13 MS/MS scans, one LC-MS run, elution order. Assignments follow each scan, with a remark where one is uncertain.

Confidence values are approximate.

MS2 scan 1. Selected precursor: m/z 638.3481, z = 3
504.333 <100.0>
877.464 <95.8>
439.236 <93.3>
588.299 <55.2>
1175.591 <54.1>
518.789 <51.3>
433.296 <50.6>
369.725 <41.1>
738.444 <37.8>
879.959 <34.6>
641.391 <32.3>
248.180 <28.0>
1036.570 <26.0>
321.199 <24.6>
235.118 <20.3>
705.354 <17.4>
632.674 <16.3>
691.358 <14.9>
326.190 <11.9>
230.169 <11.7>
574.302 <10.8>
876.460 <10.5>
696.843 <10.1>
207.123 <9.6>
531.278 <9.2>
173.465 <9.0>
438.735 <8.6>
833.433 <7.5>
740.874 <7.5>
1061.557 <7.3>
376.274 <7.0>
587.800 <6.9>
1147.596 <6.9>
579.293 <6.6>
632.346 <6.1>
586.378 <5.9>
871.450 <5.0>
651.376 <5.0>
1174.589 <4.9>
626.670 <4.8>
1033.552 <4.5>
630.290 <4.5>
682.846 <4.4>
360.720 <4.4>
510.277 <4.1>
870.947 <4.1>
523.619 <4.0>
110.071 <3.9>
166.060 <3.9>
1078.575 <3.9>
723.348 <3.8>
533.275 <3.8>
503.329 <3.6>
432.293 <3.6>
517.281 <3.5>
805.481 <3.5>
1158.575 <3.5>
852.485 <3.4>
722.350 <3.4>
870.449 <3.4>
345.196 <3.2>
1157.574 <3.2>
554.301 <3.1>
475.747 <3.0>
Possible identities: unidentified

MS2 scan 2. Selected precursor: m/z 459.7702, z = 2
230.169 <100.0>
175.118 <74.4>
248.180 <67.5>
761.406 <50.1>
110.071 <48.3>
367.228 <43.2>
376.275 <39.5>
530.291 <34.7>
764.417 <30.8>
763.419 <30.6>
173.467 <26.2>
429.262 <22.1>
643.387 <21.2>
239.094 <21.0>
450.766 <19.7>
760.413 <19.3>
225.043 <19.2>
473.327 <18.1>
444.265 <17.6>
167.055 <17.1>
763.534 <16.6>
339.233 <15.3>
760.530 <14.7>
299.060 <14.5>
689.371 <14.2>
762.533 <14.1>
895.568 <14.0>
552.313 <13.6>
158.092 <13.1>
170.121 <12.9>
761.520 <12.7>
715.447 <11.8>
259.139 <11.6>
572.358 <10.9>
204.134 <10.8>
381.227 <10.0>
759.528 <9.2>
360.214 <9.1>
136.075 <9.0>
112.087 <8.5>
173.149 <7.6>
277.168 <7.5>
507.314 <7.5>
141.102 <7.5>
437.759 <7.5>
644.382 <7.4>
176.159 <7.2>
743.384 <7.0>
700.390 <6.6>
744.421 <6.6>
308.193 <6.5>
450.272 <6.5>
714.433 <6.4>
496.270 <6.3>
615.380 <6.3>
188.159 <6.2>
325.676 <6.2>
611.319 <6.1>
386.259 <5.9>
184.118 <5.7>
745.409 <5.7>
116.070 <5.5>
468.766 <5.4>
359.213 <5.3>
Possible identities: unassigned

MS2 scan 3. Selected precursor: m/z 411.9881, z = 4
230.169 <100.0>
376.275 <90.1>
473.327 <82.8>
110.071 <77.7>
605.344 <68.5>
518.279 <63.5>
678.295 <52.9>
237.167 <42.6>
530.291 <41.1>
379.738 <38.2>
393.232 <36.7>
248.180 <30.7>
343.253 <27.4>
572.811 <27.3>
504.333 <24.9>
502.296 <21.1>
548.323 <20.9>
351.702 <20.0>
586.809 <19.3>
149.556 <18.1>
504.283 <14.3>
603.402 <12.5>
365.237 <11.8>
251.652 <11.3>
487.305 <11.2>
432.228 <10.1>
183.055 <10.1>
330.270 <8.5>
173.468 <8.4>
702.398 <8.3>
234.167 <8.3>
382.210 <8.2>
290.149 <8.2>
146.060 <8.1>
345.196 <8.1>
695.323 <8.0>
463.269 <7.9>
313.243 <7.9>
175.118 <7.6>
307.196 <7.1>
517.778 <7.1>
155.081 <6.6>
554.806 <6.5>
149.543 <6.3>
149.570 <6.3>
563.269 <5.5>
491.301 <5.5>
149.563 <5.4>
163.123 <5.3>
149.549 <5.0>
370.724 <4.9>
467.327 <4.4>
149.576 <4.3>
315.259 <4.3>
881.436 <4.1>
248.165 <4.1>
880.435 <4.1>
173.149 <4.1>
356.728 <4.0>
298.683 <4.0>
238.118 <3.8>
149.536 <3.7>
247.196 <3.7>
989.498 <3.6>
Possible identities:
1. [+229.1629]-DSMDK[+229.1629]HPK[+229.1629]	high, 95%
Labelled peaks:
230.169 <100.0> = cleaved tag
376.275 <90.1> = y1
473.327 <82.8> = y2
110.071 <77.7> = imm H
605.344 <68.5> = ?
518.279 <63.5> = b5++
678.295 <52.9> = b4
237.167 <42.6> = y2++
530.291 <41.1> = ?
379.738 <38.2> = ?
393.232 <36.7> = ?
248.180 <30.7> = ?
343.253 <27.4> = ?
572.811 <27.3> = ?
504.333 <24.9> = ?
502.296 <21.1> = ?
548.323 <20.9> = ?
351.702 <20.0> = ?
586.809 <19.3> = b6++
149.556 <18.1> = ?
504.283 <14.3> = ?
603.402 <12.5> = ?
365.237 <11.8> = ?
251.652 <11.3> = ?
487.305 <11.2> = ?
432.228 <10.1> = b2
183.055 <10.1> = ?
330.270 <8.5> = ?
173.468 <8.4> = ?
702.398 <8.3> = ?
234.167 <8.3> = ?
382.210 <8.2> = ?
290.149 <8.2> = ?
146.060 <8.1> = ?
345.196 <8.1> = b1
695.323 <8.0> = ?
463.269 <7.9> = ?
313.243 <7.9> = ?
175.118 <7.6> = ?
307.196 <7.1> = ?
517.778 <7.1> = ?
155.081 <6.6> = ?
554.806 <6.5> = ?
149.543 <6.3> = ?
149.570 <6.3> = ?
563.269 <5.5> = b3
491.301 <5.5> = ?
149.563 <5.4> = ?
163.123 <5.3> = ?
149.549 <5.0> = ?
370.724 <4.9> = ?
467.327 <4.4> = ?
149.576 <4.3> = ?
315.259 <4.3> = ?
881.436 <4.1> = ?
248.165 <4.1> = ?
880.435 <4.1> = ?
173.149 <4.1> = ?
356.728 <4.0> = ?
298.683 <4.0> = ?
238.118 <3.8> = ?
149.536 <3.7> = ?
247.196 <3.7> = ?
989.498 <3.6> = ?

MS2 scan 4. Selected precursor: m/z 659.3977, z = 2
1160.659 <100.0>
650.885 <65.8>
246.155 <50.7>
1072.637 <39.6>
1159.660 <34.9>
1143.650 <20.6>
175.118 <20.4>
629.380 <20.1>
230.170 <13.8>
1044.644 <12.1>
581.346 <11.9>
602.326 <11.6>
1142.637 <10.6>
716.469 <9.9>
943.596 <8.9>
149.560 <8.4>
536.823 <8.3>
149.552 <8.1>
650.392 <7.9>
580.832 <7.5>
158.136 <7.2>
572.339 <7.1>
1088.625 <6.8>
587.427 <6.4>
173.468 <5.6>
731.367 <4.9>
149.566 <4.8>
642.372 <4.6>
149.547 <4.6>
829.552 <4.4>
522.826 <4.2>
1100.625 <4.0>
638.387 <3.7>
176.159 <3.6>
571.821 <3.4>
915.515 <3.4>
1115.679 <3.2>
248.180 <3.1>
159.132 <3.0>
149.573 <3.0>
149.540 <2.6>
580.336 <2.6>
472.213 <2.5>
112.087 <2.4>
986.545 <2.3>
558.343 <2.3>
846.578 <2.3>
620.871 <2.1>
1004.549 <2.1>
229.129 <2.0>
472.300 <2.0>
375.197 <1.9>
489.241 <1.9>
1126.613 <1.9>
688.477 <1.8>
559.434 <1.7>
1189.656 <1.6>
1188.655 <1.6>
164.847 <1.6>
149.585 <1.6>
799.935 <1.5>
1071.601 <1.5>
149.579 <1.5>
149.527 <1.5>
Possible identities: unknown

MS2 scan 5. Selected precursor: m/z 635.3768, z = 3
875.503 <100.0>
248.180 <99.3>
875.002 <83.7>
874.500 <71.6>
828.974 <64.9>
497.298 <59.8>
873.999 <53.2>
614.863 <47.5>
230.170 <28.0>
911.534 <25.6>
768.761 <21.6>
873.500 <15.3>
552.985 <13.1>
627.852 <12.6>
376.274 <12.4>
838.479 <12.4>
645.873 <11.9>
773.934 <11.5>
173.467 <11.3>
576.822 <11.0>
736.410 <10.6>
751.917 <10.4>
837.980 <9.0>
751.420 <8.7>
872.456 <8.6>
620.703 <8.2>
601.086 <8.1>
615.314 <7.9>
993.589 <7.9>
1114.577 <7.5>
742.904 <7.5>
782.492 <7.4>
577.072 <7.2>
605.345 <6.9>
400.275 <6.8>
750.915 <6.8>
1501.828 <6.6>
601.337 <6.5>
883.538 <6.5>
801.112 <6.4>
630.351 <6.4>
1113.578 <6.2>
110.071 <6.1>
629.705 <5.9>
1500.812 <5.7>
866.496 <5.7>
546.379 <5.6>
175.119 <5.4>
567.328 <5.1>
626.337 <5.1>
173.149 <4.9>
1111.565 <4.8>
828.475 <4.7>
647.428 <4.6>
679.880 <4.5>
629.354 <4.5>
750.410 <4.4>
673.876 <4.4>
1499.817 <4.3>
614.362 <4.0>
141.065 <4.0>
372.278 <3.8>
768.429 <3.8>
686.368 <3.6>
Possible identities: no peptide assigned

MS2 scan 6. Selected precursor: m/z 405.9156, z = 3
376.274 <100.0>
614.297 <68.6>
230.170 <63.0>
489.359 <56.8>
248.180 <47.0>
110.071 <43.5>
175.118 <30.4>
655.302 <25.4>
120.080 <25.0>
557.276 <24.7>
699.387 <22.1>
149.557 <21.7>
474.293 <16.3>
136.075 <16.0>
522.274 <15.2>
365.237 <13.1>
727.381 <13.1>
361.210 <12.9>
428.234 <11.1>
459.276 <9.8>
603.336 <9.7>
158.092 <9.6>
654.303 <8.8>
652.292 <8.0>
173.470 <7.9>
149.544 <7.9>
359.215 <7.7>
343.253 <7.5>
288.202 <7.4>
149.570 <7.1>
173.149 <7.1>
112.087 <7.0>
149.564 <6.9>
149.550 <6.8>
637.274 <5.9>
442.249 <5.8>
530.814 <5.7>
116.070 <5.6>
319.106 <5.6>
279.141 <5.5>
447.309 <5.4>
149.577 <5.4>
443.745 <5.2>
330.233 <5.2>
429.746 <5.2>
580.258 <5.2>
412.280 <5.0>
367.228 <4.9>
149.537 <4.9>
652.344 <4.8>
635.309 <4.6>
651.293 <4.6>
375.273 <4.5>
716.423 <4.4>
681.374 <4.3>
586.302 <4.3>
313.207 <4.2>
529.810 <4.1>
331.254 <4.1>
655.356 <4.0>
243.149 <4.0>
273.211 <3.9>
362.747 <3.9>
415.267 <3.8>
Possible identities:
1. [+229.1629]-DPDGIIK[+229.1629]	moderate, 65%
Labelled peaks:
376.274 <100.0> = y1
614.297 <68.6> = b4
230.170 <63.0> = cleaved tag
489.359 <56.8> = y2
248.180 <47.0> = ?
110.071 <43.5> = ?
175.118 <30.4> = ?
655.302 <25.4> = ?
120.080 <25.0> = ?
557.276 <24.7> = b3
699.387 <22.1> = a5
149.557 <21.7> = ?
474.293 <16.3> = ?
136.075 <16.0> = ?
522.274 <15.2> = ?
365.237 <13.1> = ?
727.381 <13.1> = b5
361.210 <12.9> = ?
428.234 <11.1> = ?
459.276 <9.8> = ?
603.336 <9.7> = ?
158.092 <9.6> = ?
654.303 <8.8> = ?
652.292 <8.0> = ?
173.470 <7.9> = ?
149.544 <7.9> = ?
359.215 <7.7> = ?
343.253 <7.5> = ?
288.202 <7.4> = ?
149.570 <7.1> = ?
173.149 <7.1> = ?
112.087 <7.0> = ?
149.564 <6.9> = ?
149.550 <6.8> = ?
637.274 <5.9> = ?
442.249 <5.8> = b2
530.814 <5.7> = ?
116.070 <5.6> = ?
319.106 <5.6> = ?
279.141 <5.5> = ?
447.309 <5.4> = ?
149.577 <5.4> = ?
443.745 <5.2> = ?
330.233 <5.2> = y4++
429.746 <5.2> = ?
580.258 <5.2> = ?
412.280 <5.0> = ?
367.228 <4.9> = ?
149.537 <4.9> = ?
652.344 <4.8> = ?
635.309 <4.6> = ?
651.293 <4.6> = ?
375.273 <4.5> = ?
716.423 <4.4> = ?
681.374 <4.3> = ?
586.302 <4.3> = a4
313.207 <4.2> = ?
529.810 <4.1> = ?
331.254 <4.1> = ?
655.356 <4.0> = ?
243.149 <4.0> = ?
273.211 <3.9> = ?
362.747 <3.9> = ?
415.267 <3.8> = ?

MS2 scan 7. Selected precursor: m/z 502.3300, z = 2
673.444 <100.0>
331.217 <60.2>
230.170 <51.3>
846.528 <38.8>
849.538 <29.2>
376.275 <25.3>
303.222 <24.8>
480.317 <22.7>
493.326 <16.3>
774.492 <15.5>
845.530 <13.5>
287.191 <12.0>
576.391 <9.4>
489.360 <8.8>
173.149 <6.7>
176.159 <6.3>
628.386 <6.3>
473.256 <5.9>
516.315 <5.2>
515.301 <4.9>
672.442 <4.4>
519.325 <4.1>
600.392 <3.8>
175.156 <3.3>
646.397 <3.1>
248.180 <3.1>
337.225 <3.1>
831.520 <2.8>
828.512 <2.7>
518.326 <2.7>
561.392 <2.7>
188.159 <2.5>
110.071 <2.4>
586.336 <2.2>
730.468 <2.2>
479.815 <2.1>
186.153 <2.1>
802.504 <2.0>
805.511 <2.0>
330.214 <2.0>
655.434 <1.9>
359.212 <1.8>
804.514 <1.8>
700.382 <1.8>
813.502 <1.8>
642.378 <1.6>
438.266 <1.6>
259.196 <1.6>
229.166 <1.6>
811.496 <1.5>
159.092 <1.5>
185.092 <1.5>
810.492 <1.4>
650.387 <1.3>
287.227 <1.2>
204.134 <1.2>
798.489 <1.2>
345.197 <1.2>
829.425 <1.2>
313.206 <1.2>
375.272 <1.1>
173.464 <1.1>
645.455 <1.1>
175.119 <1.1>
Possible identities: no reliable match

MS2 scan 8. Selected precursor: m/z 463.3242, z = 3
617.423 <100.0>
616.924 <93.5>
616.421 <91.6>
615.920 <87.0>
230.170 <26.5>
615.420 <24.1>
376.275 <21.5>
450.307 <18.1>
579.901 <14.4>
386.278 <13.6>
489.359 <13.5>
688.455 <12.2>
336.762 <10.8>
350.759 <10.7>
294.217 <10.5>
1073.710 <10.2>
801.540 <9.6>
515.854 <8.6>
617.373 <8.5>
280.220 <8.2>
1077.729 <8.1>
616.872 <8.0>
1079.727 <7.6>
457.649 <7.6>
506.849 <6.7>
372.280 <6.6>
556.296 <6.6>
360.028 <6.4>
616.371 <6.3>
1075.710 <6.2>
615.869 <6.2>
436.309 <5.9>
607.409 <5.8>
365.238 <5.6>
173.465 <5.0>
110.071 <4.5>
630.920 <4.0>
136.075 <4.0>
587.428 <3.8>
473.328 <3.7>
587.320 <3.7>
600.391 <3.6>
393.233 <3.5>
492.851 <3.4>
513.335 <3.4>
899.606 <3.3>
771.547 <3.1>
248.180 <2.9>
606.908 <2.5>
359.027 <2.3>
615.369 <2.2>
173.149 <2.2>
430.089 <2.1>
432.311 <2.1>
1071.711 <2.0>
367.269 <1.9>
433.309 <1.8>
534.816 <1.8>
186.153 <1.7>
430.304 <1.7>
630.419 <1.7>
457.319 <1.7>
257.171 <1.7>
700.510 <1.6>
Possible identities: unknown

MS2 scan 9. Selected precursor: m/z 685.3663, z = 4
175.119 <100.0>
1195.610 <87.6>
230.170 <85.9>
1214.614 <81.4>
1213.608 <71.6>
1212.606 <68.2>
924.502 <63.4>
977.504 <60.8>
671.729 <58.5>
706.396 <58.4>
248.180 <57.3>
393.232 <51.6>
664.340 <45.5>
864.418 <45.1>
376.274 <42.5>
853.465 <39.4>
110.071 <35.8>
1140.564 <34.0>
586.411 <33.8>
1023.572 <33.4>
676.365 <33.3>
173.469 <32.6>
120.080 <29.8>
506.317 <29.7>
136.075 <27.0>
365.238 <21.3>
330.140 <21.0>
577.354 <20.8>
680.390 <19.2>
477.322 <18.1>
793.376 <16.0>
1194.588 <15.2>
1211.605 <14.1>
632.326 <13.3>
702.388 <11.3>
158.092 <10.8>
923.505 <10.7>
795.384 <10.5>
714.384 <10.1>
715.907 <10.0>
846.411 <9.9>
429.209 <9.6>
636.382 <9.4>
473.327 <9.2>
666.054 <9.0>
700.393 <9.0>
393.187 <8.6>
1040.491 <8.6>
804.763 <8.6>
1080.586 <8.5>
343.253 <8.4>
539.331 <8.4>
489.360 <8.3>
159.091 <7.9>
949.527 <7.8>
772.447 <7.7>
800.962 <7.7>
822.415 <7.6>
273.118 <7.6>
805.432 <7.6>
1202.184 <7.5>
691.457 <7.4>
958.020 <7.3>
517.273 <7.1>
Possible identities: no confident match

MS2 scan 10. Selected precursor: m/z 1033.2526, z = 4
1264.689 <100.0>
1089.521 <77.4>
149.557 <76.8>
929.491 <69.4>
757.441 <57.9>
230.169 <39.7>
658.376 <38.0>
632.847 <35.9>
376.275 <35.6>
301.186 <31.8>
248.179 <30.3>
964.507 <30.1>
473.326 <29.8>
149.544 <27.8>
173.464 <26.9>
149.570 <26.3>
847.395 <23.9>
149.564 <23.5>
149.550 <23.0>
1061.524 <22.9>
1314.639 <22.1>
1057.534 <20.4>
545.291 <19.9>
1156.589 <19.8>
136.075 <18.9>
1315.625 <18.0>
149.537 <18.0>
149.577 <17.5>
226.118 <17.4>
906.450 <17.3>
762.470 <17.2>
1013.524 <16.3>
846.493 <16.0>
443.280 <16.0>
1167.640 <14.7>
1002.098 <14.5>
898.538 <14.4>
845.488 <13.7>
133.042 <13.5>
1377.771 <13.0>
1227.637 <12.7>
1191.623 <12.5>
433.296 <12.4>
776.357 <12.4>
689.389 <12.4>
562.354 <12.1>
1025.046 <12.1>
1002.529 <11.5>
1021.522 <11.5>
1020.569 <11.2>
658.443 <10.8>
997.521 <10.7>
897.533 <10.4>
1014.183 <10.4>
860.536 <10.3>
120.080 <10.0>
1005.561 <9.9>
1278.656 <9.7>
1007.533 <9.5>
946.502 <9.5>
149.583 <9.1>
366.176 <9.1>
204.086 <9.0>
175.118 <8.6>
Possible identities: not identified

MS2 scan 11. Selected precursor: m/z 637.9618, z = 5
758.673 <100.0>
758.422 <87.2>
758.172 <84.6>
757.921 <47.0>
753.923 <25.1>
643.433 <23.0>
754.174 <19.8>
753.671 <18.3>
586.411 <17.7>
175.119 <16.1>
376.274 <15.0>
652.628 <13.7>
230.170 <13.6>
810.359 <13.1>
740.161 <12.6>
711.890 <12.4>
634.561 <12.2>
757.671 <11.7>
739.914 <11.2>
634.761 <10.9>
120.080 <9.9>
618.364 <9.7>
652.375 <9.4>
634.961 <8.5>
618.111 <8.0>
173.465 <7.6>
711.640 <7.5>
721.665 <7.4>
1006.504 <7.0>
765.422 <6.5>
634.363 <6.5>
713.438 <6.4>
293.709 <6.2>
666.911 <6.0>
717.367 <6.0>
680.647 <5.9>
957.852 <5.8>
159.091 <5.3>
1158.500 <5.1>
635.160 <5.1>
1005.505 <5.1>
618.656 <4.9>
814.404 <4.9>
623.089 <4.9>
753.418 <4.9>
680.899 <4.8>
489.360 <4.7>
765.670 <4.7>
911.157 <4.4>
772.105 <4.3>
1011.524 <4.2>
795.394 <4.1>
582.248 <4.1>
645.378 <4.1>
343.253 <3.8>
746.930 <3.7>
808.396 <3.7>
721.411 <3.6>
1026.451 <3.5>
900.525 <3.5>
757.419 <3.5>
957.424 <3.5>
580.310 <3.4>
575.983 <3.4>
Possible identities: unknown

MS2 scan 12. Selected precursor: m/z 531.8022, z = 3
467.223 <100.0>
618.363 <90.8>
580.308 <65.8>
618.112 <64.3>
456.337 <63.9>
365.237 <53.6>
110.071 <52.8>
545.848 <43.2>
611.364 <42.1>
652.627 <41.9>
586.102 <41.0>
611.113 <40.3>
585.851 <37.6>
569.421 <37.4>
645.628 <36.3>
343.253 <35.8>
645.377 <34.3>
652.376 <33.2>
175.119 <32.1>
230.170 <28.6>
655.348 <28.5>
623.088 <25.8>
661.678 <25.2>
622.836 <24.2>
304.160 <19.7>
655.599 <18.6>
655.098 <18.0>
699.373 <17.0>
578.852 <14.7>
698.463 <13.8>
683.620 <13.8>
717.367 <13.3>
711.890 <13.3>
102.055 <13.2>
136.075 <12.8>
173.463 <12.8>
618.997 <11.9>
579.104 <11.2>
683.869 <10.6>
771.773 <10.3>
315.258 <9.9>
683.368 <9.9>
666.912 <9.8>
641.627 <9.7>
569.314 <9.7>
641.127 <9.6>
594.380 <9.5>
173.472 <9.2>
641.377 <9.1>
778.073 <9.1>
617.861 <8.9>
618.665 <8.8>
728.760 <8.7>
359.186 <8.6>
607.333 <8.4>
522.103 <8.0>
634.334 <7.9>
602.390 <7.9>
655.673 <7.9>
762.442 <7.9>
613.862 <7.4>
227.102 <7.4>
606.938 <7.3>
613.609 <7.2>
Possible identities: no confident match

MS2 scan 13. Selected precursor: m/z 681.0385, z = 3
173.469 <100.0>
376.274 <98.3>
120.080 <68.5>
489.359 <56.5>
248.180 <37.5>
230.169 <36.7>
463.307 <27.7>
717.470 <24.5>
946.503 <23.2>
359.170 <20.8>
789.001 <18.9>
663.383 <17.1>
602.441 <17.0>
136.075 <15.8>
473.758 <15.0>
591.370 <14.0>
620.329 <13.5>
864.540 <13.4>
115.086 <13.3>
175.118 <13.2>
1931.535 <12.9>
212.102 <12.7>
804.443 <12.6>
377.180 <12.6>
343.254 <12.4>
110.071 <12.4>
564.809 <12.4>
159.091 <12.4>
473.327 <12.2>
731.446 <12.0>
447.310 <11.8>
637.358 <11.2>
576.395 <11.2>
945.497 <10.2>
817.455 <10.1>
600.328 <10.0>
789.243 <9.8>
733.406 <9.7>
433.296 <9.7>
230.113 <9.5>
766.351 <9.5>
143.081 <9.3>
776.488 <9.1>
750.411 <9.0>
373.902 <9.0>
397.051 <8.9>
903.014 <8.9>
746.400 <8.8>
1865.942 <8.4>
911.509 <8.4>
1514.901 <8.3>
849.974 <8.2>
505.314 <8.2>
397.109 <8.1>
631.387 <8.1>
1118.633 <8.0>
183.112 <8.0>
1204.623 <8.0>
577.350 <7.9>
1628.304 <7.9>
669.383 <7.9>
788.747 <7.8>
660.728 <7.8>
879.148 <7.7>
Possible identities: not identified

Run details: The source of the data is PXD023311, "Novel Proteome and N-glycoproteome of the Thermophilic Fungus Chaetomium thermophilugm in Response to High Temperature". Source organism: Thermochaetoides thermophila. The study asks how the thermophilic fungus Chaetomium thermophilum adapts to high temperature. Mycelia grown for 3 days at the minimum, optimum and maximum growth temperatures (30, 50 and 55 °C) were compared by TMT-labelled quantitative proteomics and HILIC-enriched N-glycoproteomics. Recorded for this sample: strain: CGMCC 3.17990; material: mycelium; medium: CCM medium; time: 3 days growth; temperature: 30, 50 and 55 °C mixed in one TMT set; fraction: 17. The digest was prepared with trypsin. Fragmentation: HCD; instrument: Q Exactive Plus.